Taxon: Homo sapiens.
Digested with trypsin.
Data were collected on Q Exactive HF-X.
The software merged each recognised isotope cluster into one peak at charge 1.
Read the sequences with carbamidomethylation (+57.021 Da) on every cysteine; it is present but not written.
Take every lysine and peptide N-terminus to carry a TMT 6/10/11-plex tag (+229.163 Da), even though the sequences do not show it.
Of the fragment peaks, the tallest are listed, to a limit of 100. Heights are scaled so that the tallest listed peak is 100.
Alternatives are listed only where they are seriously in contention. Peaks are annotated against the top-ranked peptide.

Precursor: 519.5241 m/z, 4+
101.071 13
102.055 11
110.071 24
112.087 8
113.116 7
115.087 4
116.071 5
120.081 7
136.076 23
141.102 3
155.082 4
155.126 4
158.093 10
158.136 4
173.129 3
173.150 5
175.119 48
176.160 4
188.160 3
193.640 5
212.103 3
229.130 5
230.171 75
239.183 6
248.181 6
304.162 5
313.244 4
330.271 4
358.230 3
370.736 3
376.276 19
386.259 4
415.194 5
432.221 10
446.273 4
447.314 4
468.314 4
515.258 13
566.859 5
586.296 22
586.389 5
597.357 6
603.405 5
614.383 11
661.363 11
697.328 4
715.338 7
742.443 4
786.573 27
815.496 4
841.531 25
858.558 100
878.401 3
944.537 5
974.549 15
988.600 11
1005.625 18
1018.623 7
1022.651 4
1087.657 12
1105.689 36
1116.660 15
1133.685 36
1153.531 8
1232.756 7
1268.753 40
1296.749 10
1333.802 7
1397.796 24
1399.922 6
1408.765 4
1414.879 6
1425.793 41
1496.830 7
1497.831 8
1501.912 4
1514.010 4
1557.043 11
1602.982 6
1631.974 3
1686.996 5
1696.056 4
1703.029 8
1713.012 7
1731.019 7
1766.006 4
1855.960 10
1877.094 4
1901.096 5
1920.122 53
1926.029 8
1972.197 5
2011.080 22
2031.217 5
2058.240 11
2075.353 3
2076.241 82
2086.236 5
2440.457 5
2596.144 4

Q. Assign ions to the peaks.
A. 175.119 y1 +R, 304.162 y2 +E, 432.221 y3 +Q, 193.640 b1++ +R, 858.558 b3 +KD, 1005.625 b4 +F, 1133.685 b5 +Q, 1296.749 b6 +Y, 1425.793 b7 +E, 1496.830 b8 +A, 158.093 y1-NH3, 415.194 y3-NH3, 515.258 y4-CH4SO, 586.296 y5-CH4SO, 715.338 y6-CH4SO, 878.401 y7-CH4SO, 1153.531 y9-CH4SO, 841.531 b3-NH3, 988.600 b4-NH3, 1116.660 b5-NH3, 1408.765 b7-NH3, 1105.689 a5, 1268.753 a6, 1397.796 a7, 101.071 imm. Q, 102.055 imm. E, 112.087 imm. R-NH3, 120.081 imm. F, 136.076 imm. Y, 230.171 cleaved tag, 1497.831 b8 isotope

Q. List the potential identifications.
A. RKDFQYEAM(ox)QER (near certain)

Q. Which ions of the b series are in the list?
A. b1, b3, b4, b5, b6, b7 and b8.

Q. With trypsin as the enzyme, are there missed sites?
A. 2 in total, after R1 and K2.

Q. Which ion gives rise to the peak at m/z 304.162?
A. The peak at m/z 304.162 is the ion y2, which here means the last 2 residues (ER), charge 1+.

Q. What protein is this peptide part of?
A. Tuftelin-interacting protein 11 (TFIP11, Q9UBB9), residues 740 to 751.